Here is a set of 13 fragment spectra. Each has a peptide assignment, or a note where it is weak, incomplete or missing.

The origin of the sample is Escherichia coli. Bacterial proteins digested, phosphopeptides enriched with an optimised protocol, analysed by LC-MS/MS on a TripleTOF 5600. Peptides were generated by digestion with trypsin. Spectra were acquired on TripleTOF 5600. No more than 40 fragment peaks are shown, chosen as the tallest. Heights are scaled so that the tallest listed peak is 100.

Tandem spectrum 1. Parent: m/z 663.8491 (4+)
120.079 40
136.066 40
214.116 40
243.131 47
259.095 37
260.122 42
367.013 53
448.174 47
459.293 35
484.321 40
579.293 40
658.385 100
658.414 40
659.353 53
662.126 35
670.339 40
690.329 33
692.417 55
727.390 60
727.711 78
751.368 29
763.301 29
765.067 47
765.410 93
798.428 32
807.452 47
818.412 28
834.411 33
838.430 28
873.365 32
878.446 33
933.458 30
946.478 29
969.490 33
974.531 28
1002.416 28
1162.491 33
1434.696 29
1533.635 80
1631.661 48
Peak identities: {"b3": 260.12, "precursor-NH3^4": 659.35, "y6": 692.42, "y21^3": 765.07, "y7": 807.45, "y15^2": 834.41, "y17-NH3^2": 946.48}
Match: TGTVLTAVLQDHGTLAEHDIYIAGR as its M+1 isotope
How sure: outside chance, 15%
Not ruled out: TGTVLTAVLQ[Deamidated]DHGTLAEHDIYIAGR, outside chance, 10%

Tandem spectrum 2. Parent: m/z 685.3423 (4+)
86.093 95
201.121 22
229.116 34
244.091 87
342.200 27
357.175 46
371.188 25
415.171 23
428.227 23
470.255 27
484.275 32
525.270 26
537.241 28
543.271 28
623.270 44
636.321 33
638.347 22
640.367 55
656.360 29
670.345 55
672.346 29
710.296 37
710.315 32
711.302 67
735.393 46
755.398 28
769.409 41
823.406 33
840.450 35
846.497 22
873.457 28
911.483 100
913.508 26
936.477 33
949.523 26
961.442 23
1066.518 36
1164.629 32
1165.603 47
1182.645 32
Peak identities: {"b2": 244.09, "internal-VEL": 342.20, "b3": 357.18, "b4": 470.26, "internal-QIIE": 484.28, "y5": 623.27, "b6": 670.35, "y6": 710.30, "y6 isotope": 711.30, "b7": 769.41, "b8-NH3": 823.41, "b8": 840.45, "b9": 911.48, "y8": 936.48}
Match: DQIIEAVAAMSVMDVVELISAM[Oxidation]EEK as its M+1 isotope
How sure: probable, 90%
Mods: oxidation on M22 | Molecular formula: C116H197N27O42S3 | Calculated monoisotopic mass: 2736.3272 Da | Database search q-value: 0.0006

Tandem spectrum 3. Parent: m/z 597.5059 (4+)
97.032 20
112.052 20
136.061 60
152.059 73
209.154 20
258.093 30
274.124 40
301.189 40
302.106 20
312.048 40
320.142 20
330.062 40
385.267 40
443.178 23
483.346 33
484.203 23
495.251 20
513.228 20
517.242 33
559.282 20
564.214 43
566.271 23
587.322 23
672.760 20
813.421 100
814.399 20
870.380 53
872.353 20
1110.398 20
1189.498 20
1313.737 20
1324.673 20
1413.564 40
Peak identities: {"b2": 274.12, "y3": 301.19, "b8^2": 484.20, "internal-PAQTD": 513.23, "b9^2": 564.21, "y8": 813.42, "b12": 1413.56}
Match: C[Carbamidomethyl]LLC[Carbamidomethyl]HDAPC[Carbamidomethyl]SQAC[Carbamidomethyl]PAQTDPGK as its M+1 isotope
How sure: uncertain, 40%
Not ruled out: C[Carbamidomethyl]LLC[Carbamidomethyl]HDAPC[Carbamidomethyl]SQ[Deamidated]AC[Carbamidomethyl]PAQTDPGK, outside chance, 20%; C[Carbamidomethyl]LLC[Carbamidomethyl]HDAPC[Carbamidomethyl]SQAC[Carbamidomethyl]PAQ[Deamidated]TDPGK, outside chance, 15%

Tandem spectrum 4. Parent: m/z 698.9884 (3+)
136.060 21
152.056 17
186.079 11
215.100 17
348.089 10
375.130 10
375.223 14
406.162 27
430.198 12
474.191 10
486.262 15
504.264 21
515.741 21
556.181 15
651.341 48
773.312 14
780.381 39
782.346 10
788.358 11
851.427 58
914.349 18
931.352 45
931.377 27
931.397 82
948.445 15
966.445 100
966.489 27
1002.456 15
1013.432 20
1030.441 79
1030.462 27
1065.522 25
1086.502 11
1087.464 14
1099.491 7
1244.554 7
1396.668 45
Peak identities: {"y3": 375.22, "internal-EFE": 406.16, "internal-AKDD": 430.20, "y4-H2O": 486.26, "y4": 504.26, "y5": 651.34, "y6": 780.38, "y7": 851.43, "b9-NH3": 914.35, "b9": 931.38, "y8-H2O": 948.45, "y8": 966.45, "a10": 1002.46, "b10-NH3": 1013.43, "b10": 1030.44, "y9": 1065.52, "b12": 1244.55}
Match: SANNAKDDDVVDAEFEEVK
How sure: probable, 90%
Mods: none | Molecular formula: C87H135N23O37 | Calculated monoisotopic mass: 2093.9389 Da | Precursor mass error: +2.1 ppm | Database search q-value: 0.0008

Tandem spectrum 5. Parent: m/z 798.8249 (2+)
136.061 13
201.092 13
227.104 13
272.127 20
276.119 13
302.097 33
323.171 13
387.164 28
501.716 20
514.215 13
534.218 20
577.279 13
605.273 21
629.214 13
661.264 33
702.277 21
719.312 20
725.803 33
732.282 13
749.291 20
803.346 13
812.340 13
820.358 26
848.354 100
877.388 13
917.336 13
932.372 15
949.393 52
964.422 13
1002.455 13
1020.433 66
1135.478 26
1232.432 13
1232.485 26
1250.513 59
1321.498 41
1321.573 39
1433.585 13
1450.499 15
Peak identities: {"internal-AEA": 272.13, "y3": 276.12, "internal-ADD": 302.10, "b3": 387.16, "b9-H2O^2": 501.72, "b5": 605.27, "b12^2": 661.26, "b6-NH3": 702.28, "b6": 719.31, "b13^2": 725.80, "y8": 749.29, "a7": 820.36, "b7": 848.35, "b8-NH3": 932.37, "b8": 949.39, "b9": 1020.43, "b10": 1135.48, "b11-H2O": 1232.49, "b11": 1250.51}
Match: RDDFANETADDAEAG
How sure: secure, 99%
Mods: none | Molecular formula: C63H93N19O30 | Calculated monoisotopic mass: 1595.6336 Da | Precursor mass error: +1.0 ppm | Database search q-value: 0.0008

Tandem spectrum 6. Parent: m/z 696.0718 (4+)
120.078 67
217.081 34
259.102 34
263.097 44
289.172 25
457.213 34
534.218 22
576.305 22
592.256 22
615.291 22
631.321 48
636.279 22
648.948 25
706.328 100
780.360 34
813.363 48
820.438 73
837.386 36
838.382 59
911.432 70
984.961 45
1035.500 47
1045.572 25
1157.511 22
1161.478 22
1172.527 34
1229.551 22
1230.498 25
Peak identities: {"immonium F": 120.08, "y11^2": 615.29, "y6": 706.33, "y14^2": 780.36, "b7": 813.36, "y17^2": 984.96, "y9": 1035.50, "y10": 1172.53, "y11": 1229.55}
Match: MVAFSNYFFDTTQGHSQ[Deamidated]INGC[Carbamidomethyl]TVR
How sure: favoured, 70%
Not ruled out: MVAFSNYFFDTTQGHSQINGC[Carbamidomethyl]TVR as its M+1 isotope, outside chance, 10%

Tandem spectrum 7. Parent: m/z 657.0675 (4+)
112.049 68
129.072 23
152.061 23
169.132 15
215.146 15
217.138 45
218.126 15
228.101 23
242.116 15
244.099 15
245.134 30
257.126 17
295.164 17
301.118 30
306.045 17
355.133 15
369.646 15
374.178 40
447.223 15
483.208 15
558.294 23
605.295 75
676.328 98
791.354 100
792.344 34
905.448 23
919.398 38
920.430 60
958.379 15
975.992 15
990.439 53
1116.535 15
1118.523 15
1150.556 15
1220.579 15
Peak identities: {"a2": 217.14, "b2": 245.13, "internal-QQ": 257.13, "b3": 374.18, "y4": 447.22, "b5": 558.29, "y6": 605.30, "y7": 676.33, "y8": 791.35, "y10": 919.40, "y11": 990.44, "b10": 1150.56}
Match: LMEIAQQQHAQQQTAGADASAN[Deamidated]NAK
How sure: uncertain, 50%
Not ruled out: LMEIAQQQHAQQQTAGADASANN[Deamidated]AK, outside chance, 35%

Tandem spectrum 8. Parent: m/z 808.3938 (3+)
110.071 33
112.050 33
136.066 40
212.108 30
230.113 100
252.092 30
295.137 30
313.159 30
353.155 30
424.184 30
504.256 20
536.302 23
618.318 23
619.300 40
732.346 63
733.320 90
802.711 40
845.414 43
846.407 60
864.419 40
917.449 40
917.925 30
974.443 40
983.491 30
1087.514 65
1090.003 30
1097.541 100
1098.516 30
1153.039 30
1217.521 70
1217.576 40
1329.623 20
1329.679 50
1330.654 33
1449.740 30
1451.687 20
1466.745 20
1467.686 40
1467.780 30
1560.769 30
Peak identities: {"immonium H": 110.07, "b2": 230.11, "y4": 504.26, "y6": 733.32, "precursor-NH3^3": 802.71, "y7": 846.41, "y15-H2O^2": 917.45, "y15-NH3^2": 917.93, "y18^2": 1097.54, "y19-NH3^2": 1153.04, "y11": 1330.65, "y12": 1467.69, "b13-NH3": 1560.77}
Match: TQTQLQQQHLENQINN[Deamidated]NSQR
How sure: outside chance, 30%
Not ruled out: TQTQLQQQHLENQIN[Deamidated]NNSQR, outside chance, 10%; TQTQ[Deamidated]LQQQHLENQINNNSQR, outside chance, 5%; TQTQLQQQHLEN[Deamidated]QINNNSQR, outside chance, 5%

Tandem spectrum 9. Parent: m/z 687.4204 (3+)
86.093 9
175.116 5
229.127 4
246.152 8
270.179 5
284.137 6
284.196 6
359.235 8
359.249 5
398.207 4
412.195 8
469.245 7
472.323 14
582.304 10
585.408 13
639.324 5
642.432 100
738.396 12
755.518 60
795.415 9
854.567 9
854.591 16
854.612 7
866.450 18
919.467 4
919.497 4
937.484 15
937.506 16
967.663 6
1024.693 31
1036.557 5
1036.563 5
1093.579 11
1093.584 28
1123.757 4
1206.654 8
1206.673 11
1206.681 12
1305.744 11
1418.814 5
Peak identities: {"immonium L/I": 86.09, "y1": 175.12, "y2-NH3": 229.13, "y2": 246.15, "internal-IGV": 270.18, "b2": 284.14, "internal-LGL": 284.20, "y3": 359.24, "b3": 412.20, "y4": 472.32, "b5": 582.30, "y5": 585.41, "b6": 639.32, "y6": 642.43, "b7": 738.40, "y7": 755.52, "b8": 795.42, "y8": 854.59, "b9": 866.45, "b10-H2O": 919.47, "b10": 937.48, "y9": 967.66, "y10": 1024.69, "b11": 1036.56, "b12": 1093.58, "y11": 1123.76, "b13": 1206.65, "b14": 1305.74, "b15": 1418.81}
Match: PWQGIGVGAAVGLVLGLLLAR
How sure: secure, 99%
Mods: none | Molecular formula: C97H162N26O23 | Calculated monoisotopic mass: 2059.2306 Da | Precursor mass error: +4.2 ppm | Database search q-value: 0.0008

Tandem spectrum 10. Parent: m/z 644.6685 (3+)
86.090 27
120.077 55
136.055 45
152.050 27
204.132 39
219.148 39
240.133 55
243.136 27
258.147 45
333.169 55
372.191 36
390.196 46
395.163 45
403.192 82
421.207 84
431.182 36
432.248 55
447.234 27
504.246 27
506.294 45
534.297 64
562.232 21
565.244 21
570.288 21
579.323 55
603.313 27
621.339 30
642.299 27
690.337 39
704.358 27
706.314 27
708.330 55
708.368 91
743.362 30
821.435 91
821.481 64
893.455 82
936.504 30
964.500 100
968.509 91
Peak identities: {"y2": 204.13, "b2-H2O": 240.13, "internal-LE": 243.14, "b2": 258.15, "b3-H2O": 403.19, "b3": 421.21, "y4": 432.25, "b4": 534.30, "y5": 579.32, "b5-H2O": 603.31, "b5": 621.34, "y6-H2O": 690.34, "b6-H2O": 704.36, "y6": 708.37, "y7": 821.44, "b9": 893.46, "y8": 968.51}
Match: [Carbamidomethyl]-ISYISTGGGAFLEFVEGK
How sure: favoured, 75%

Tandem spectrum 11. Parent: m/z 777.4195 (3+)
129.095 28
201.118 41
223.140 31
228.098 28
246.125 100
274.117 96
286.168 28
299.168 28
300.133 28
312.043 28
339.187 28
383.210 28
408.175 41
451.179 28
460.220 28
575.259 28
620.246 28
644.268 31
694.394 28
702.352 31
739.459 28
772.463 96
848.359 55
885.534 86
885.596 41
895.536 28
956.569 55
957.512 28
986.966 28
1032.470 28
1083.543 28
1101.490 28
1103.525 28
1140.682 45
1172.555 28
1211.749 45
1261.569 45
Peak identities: {"a2": 246.13, "b2": 274.12, "b5": 575.26, "b6-H2O": 644.27, "y7": 772.46, "b8": 848.36, "y8": 885.53, "y9": 956.57, "b10": 1032.47, "b11-H2O": 1101.49, "y11": 1140.68, "y12": 1211.75, "b13": 1261.57}
Match: C[Carbamidomethyl]IVDSSGEALSAALAIGNIELVK
How sure: probable, 90%
Mods: carbamidomethylation on C1 | Molecular formula: C100H172N26O35S | Calculated monoisotopic mass: 2329.2199 Da | Precursor mass error: +7.2 ppm | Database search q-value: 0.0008

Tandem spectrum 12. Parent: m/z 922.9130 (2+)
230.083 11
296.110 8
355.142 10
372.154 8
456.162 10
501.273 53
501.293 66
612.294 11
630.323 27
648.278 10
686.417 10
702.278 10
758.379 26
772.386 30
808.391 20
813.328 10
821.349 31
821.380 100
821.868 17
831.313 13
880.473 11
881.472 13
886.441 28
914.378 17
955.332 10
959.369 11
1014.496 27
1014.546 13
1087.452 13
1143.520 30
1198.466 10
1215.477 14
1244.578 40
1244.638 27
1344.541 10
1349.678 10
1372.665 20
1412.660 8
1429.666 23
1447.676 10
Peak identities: {"y5": 501.27, "y6": 630.32, "b6": 702.28, "y7": 758.38, "y14^2": 808.39, "b7-H2O": 813.33, "b7": 831.31, "y8": 886.44, "b8": 959.37, "y9": 1014.50, "b9": 1087.45, "y10": 1143.52, "b10-NH3": 1198.47, "y11": 1244.58, "b11": 1344.54, "y12": 1372.67, "y13-NH3": 1412.66, "y13": 1429.67}
Match: N[Deamidated]NWGQTEQQQEPSAAR
How sure: favoured, 65%
Not ruled out: NN[Deamidated]WGQTEQQQEPSAAR, outside chance, 30%

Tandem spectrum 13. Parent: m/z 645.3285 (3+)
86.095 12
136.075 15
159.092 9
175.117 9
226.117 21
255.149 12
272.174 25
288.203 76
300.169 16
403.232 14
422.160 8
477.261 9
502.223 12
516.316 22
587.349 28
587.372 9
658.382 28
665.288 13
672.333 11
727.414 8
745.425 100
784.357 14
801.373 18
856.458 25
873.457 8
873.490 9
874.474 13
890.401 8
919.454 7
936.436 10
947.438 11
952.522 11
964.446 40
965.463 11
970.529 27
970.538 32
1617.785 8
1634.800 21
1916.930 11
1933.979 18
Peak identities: {"immonium L/I": 86.10, "immonium Y": 136.08, "immonium W": 159.09, "y1": 175.12, "internal-PQ": 226.12, "a2": 272.17, "y2": 288.20, "b2": 300.17, "y3": 403.23, "y9-NH3^2": 477.26, "y4": 516.32, "y5": 587.35, "y6": 658.38, "b5": 672.33, "y7-H2O": 727.41, "y7": 745.43, "b6-NH3": 784.36, "b6": 801.37, "y8-NH3": 856.46, "y8": 873.49, "y9-H2O": 952.52, "b7": 964.45, "y9": 970.53, "y14-NH3": 1617.79, "y14": 1634.80}
Match: WIDKEEYPQSAAIDLR
How sure: secure, 99%
Mods: none | Molecular formula: C87H132N22O28 | Calculated monoisotopic mass: 1932.9581 Da | Precursor mass error: +2.9 ppm | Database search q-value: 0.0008